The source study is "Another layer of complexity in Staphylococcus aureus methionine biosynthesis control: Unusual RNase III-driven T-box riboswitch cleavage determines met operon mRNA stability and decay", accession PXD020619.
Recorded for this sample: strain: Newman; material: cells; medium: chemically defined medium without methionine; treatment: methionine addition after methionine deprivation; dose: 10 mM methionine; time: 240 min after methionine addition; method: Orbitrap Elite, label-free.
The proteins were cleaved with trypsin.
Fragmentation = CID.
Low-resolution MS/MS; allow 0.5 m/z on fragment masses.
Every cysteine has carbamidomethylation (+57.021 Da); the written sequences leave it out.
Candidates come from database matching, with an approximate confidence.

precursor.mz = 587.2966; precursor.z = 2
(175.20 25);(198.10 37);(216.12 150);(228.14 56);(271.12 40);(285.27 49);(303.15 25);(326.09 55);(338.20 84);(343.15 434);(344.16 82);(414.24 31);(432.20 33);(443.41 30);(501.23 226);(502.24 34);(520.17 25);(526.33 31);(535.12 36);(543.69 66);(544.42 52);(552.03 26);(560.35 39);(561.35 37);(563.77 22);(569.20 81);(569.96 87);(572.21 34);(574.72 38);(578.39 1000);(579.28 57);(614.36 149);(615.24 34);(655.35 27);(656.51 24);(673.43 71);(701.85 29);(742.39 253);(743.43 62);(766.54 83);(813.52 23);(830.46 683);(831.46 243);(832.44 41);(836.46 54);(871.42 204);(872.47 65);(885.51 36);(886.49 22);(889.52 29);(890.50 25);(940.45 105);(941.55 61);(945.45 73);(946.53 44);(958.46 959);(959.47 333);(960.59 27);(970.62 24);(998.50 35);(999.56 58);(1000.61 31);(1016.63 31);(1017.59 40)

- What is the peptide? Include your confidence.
  - SKSEQIYYR: very strong, 99%

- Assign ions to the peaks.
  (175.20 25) y1;(198.10 37) b2-H2O;(216.12 150) b2;(228.14 56) ?;(271.12 40) ?;(285.27 49) b3-H2O;(303.15 25) b3;(326.09 55) ?;(338.20 84) y2;(343.15 434) ?;(344.16 82) ?;(414.24 31) b4-H2O;(432.20 33) b4;(443.41 30) ?;(501.23 226) y3;(502.24 34) y3+i;(520.17 25) ?;(526.33 31) ?;(535.12 36) ?;(543.69 66) ?;(544.42 52) ?;(552.03 26) ?;(560.35 39) b5;(561.35 37) ?;(563.77 22) ?;(569.20 81) ?;(569.96 87) ?;(572.21 34) ?;(574.72 38) ?;(578.39 1000) parent-H2O²⁺;(579.28 57) ?;(614.36 149) y4;(615.24 34) y4+i;(655.35 27) b6-H2O;(656.51 24) ?;(673.43 71) b6;(701.85 29) ?;(742.39 253) y5;(743.43 62) y5+i;(766.54 83) ?;(813.52 23) ?;(830.46 683) ?;(831.46 243) ?;(832.44 41) ?;(836.46 54) b7;(871.42 204) y6;(872.47 65) y6+i;(885.51 36) ?;(886.49 22) ?;(889.52 29) ?;(890.50 25) ?;(940.45 105) y7-H2O;(941.55 61) y7-H2O+i;(945.45 73) ?;(946.53 44) ?;(958.46 959) y7;(959.47 333) y7+i;(960.59 27) ?;(970.62 24) ?;(998.50 35) ?;(999.56 58) b8;(1000.61 31) b8+i;(1016.63 31) ?;(1017.59 40) ?